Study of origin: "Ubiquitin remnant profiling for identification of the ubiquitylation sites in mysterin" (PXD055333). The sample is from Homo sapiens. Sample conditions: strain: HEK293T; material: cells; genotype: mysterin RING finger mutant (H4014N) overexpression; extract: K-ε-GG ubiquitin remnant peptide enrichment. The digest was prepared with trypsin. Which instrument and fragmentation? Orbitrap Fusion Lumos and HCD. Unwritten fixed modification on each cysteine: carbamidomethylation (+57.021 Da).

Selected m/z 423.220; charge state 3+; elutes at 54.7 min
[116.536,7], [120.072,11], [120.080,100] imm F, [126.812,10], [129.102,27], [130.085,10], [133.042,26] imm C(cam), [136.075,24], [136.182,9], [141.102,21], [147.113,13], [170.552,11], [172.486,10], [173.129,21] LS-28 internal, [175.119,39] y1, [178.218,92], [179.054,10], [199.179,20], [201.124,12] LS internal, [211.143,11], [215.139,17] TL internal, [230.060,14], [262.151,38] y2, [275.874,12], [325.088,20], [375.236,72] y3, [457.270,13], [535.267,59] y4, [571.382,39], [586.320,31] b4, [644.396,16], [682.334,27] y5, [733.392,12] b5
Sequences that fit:
1. K(gg)TLEFCLSR, probability 0.99
Calculated mass: 1266.6391 Da
Backbone bonds with an ion: 5 of 8
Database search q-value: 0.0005
Source protein: La-related protein 4B (LARP4B, Q92615)
Residues: 162-170
Order not shown by the fragments: K1-E4